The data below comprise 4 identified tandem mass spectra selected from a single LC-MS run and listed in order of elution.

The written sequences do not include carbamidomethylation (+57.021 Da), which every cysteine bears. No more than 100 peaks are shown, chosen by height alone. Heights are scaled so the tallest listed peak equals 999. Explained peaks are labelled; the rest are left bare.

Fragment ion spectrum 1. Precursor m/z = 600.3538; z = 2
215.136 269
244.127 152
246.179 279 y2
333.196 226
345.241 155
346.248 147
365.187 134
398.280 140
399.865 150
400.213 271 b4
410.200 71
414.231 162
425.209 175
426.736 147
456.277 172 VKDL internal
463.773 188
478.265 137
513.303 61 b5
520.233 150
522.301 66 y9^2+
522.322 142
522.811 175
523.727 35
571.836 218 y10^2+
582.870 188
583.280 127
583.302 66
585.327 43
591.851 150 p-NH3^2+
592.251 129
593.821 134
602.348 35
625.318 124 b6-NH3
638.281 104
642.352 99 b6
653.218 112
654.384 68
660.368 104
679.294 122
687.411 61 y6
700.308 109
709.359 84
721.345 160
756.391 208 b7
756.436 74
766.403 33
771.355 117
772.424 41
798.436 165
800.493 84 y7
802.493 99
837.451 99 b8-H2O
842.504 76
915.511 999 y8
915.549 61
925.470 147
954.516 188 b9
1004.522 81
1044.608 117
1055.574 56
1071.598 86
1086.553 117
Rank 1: GVKDLENVVVK
Estimated confidence: 99%

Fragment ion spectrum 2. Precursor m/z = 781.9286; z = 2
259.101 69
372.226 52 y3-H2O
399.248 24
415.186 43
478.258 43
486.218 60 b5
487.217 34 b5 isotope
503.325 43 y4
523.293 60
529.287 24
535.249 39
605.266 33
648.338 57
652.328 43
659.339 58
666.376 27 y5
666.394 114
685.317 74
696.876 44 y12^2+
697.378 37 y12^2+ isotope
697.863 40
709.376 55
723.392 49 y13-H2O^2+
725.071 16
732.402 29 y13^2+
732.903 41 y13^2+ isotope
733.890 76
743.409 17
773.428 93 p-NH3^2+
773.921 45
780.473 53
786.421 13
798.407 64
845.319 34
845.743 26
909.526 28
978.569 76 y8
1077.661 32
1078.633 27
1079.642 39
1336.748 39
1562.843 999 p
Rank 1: VAGEEVAQLYLKDK
Estimated confidence: 90%

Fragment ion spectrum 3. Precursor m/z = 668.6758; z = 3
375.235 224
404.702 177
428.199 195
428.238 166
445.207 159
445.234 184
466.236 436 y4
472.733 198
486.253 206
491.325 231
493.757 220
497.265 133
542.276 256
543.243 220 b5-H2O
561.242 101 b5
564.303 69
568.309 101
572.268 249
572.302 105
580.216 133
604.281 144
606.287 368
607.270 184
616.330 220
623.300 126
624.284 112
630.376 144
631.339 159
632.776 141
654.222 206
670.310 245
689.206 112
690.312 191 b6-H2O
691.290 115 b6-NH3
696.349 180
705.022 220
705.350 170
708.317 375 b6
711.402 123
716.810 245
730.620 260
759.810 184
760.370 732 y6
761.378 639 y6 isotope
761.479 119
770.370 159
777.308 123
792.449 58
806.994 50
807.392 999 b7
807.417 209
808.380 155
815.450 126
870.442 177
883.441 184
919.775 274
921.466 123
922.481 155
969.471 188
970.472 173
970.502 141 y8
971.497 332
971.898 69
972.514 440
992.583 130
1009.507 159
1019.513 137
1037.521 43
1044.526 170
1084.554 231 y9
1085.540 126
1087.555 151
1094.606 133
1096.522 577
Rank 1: DSKTEFVINPIFFGFDK
Estimated confidence: 90%

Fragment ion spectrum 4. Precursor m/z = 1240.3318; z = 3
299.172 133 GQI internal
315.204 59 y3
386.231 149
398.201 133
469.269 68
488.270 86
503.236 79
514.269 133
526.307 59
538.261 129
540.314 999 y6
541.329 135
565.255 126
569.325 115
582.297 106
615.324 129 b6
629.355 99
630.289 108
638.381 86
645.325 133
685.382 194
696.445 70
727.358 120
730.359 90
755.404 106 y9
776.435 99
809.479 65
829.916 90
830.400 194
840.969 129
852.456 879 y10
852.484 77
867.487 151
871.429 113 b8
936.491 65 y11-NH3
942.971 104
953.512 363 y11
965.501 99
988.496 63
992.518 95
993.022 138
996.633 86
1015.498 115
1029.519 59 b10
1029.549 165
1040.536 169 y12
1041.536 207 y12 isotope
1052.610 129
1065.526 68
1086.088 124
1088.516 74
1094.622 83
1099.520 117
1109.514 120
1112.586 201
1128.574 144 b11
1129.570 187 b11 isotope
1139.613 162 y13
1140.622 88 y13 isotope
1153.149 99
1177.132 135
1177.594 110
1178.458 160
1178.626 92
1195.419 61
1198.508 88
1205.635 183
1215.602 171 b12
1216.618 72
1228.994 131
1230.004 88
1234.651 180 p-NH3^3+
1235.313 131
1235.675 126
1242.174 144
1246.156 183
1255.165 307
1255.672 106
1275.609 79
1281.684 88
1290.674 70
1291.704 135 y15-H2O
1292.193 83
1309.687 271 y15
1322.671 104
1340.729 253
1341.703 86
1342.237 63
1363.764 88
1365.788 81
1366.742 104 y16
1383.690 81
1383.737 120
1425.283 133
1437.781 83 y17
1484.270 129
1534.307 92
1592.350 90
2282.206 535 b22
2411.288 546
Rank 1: IDMAAIQQTGVSSIDQLLVGQIAGVAVSTPSGAPGAPAK
Estimated confidence: 90%

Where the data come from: Taxonomy: Flavobacterium johnsoniae. Sample details: medium: CYE medium. The sample was digested using trypsin. For these measurements the instrument was timsTOF Pro.